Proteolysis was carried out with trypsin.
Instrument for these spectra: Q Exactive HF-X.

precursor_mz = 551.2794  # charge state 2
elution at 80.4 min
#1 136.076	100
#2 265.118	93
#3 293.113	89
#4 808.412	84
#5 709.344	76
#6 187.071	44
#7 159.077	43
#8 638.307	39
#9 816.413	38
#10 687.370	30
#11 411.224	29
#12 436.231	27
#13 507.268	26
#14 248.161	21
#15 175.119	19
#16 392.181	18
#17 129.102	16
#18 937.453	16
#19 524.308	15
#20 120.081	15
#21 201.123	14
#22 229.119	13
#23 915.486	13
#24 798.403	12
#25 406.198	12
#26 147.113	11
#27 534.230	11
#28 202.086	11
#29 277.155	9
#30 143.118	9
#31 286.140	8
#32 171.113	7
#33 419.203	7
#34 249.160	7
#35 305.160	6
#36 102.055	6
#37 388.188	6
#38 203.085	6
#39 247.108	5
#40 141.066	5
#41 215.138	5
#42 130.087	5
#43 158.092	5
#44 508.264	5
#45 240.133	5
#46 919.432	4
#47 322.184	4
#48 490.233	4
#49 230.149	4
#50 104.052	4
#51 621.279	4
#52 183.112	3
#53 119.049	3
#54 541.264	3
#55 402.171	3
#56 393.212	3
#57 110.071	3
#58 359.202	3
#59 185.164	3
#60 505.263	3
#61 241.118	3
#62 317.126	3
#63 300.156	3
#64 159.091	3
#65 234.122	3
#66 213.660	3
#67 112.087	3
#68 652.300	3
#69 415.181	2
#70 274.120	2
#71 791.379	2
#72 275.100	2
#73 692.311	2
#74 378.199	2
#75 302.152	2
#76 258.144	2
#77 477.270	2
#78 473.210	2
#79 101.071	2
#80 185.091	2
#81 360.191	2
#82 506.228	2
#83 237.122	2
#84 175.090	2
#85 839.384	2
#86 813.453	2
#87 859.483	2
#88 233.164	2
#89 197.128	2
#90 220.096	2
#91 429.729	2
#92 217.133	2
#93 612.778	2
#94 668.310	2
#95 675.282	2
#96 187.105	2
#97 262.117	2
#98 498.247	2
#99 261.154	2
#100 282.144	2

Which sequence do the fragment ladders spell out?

A neutral mass of 1100.544 Da follows from the precursor at m/z 551.2794 with charge 2+.

Series: y; read from: C-terminus; start: water plus a proton (19.018):
y1 147.113: +128.095 = K
y2 248.161: +101.048 = T
y3 411.224: +163.063 = Y
y4 524.308: +113.084 = L/I
y5 687.370: +163.062 = Y
y6 816.413: +129.043 = E
y7 915.486: +99.073 = V
Between the last y ion and the whole peptide (MH+): 186.07 = a gap that fits W, or A + D, or E + G (order open)

Series: b; read from: N-terminus; start: a proton (1.007):
b? 187.071: +186.064 = a gap that fits W, or A + D, or E + G (order open)
b? 286.140: +99.069 = V
b? 415.181: +129.041 = E

What the steps support is <186.064>VEYLYTK; they leave the rest open. Each L may be isoleucine.

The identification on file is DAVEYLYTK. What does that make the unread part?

186.064 = DA (calculated 186.064)
Calculated mass 1100.539 Da; observed 1100.544 Da.

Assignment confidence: confident, 99%
Ions assigned: 102.06 immonium E; 129.10 y1-18; 130.09 y1-17; 136.08 immonium Y; 147.11 y1; 159.08 a2; 187.07 b2; 230.15 y2-18; 248.16 y2; 258.14 a3; 282.14 internal-AVE-18; 286.14 b3; 300.16 internal-AVE; 388.19 internal-EYL-18; 392.18 internal-VEY; 393.21 y3-18; 406.20 internal-EYL; 411.22 y3; 415.18 b4; 505.26 internal-VEYL; 524.31 y4; 541.26 internal-YLYT; 687.37 y5; 798.40 y6-18; 816.41 y6; 915.49 y7